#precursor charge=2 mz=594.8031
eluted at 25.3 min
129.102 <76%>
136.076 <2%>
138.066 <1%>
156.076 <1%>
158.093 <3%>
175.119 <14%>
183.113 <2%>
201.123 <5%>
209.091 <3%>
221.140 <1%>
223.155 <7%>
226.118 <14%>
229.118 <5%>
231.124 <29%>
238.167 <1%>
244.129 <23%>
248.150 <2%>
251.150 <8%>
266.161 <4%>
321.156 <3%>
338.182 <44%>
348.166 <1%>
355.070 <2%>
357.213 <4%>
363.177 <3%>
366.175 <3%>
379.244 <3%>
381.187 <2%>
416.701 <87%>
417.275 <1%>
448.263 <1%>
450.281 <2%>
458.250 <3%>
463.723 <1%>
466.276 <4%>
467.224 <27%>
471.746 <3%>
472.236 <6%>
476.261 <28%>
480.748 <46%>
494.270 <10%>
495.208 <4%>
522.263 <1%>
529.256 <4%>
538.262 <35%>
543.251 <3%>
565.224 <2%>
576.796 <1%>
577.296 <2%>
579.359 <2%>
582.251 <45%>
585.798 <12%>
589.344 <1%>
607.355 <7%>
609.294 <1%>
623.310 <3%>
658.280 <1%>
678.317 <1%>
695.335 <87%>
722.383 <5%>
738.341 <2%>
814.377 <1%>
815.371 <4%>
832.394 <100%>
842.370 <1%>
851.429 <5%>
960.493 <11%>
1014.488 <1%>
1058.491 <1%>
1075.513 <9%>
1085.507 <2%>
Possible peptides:
- IDKHIDEYR (0.99)
Modifications: none; Molecular formula: C52H81N15O17; Mass error: -1.5 ppm; Matched intensity: 80%; Bond coverage: 8 of 8; Protein match: Apolipoprotein A-I (LOC127362115, A0A8P4GDQ8); Residues: 128-136; Organism: Dicentrarchus labrax; Peptide ends: one end was not made by the enzyme; Residues the ladder does not order: none
Assignments:
m/z 136.076: Imm-Y
m/z 158.093: y1-17
m/z 175.119: y1
m/z 201.123: a2
m/z 223.155: internal HI-28
m/z 229.118: b2
m/z 238.167: internal KH-28
m/z 244.129: internal DK
m/z 251.150: internal HI
m/z 266.161: internal KH
m/z 321.156: y2-17
m/z 338.182: y2
m/z 357.213: b3
m/z 366.175: internal HID
m/z 379.244: internal KHI
m/z 381.187: internal DKH
m/z 416.701: y6^2+
m/z 466.276: a4
m/z 467.224: y3
m/z 471.746: y7-18^2+
m/z 472.236: y7-17^2+
m/z 476.261: b4-18
m/z 480.748: y7^2+
m/z 494.270: b4
m/z 529.256: y8-18^2+
m/z 538.262: y8^2+
m/z 565.224: y4-17
m/z 579.359: a5
m/z 582.251: y4
m/z 585.798: precursor-18^2+
m/z 589.344: b5-18
m/z 607.355: b5
m/z 695.335: y5
m/z 722.383: b6
m/z 814.377: y6-18
m/z 815.371: y6-17
m/z 832.394: y6
m/z 851.429: b7
m/z 960.493: y7
m/z 1014.488: b8
m/z 1058.491: y8-17
m/z 1075.513: y8

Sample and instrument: The sample derives from Dicentrarchus labrax. Conditions of this sample: material: blood serum. Protease: trypsin. Instrument for these spectra: Orbitrap Exploris 480.